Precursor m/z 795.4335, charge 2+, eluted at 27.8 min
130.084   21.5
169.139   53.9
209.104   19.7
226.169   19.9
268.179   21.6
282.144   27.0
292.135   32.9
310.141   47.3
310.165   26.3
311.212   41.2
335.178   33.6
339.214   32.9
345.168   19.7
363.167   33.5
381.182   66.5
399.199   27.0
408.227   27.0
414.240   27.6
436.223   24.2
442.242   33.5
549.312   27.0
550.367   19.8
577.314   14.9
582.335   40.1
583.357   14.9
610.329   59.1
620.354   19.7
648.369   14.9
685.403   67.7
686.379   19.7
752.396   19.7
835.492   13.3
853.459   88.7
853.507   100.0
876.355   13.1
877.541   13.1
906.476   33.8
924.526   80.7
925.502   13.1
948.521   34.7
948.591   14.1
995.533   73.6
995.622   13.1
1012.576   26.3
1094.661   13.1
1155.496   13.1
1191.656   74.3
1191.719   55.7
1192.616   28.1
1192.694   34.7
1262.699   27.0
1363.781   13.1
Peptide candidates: {"EPTAPVAAPAPSTGVPK": "confident, 99%"}
Modifications: none; Molecular formula: C71H116N18O23; Intensity explained: 38%; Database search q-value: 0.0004; Observed mass: 1588.852 Da; Order taken from the database: E1-P2, P9-A10, P11-K17
Ion assignments: 130.084 (y1-NH3), 310.141 (b3-H2O), 381.182 (b4-H2O), 399.199 (b4), 577.314 (b6-H2O), 685.403 (y7), 835.492 (y9-H2O), 853.459 (y9), 906.476 (y10-H2O), 924.526 (y10), 995.533 (y11), 1094.661 (y12), 1191.656 (y13), 1262.699 (y14), 1363.781 (y15)

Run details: The study covers Arabidopsis thaliana and Zea mays. Sucrose-gradient flotation centrifugation of membranes, optional free-flow electrophoresis fractionation, acetone precipitation, overnight trypsin digestion; nanoLC on C18 ChromXP trap and analytical columns (120 min) coupled to a TripleTOF 5600 plus. The protease used was trypsin. What were the spectra measured on? TripleTOF 5600.